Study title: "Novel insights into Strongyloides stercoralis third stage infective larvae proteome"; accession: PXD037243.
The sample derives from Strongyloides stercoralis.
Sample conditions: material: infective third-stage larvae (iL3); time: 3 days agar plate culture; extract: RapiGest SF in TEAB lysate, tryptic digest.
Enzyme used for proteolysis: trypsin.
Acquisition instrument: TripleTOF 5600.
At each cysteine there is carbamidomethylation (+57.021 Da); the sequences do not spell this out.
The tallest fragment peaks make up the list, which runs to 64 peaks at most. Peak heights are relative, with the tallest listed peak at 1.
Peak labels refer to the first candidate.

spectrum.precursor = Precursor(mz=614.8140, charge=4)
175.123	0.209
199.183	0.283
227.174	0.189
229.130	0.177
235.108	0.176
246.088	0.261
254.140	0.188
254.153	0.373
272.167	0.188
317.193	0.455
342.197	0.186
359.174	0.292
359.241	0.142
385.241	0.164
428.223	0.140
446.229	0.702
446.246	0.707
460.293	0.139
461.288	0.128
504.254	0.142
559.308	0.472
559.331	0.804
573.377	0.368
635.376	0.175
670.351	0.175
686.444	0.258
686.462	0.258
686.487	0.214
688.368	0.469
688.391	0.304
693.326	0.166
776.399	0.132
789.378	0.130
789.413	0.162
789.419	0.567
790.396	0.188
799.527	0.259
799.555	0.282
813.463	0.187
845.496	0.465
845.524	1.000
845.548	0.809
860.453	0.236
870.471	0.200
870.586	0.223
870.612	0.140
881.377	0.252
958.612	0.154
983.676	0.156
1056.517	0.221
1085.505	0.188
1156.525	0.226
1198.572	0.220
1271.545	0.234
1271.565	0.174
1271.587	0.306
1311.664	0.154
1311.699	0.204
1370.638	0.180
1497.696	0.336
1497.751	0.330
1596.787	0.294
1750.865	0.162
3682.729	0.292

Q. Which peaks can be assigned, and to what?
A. 317.193 y3 +AAR, 446.229 y4 +E, 559.331 y5 +I, 688.368 y6 +E, 789.413 y7 +T, 860.453 y8 +A, 227.174 b2 +II, 342.197 b3 +D, 1198.572 b10, 1311.664 b11 +I, 1497.696 b13 +AD, 1596.787 b14 +V, 229.130 y2-NH3, 428.223 y4-H2O, 670.351 y6-H2O, 1056.517 y10-H2O, 790.396 b14-NH3(2+), 1750.865 b16-H2O, 199.183 a2

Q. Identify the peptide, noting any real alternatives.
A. IIDFQGMQHQIADVATEIEAAR, 0.99

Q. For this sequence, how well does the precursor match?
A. Error +4.2 ppm vs. calculated m/z 614.8114.

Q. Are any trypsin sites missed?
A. No missed cleavages.

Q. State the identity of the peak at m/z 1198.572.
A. m/z 1198.572 is labelled b10, which refers to the first 10 residues (IIDFQGMQHQ), charge 1+.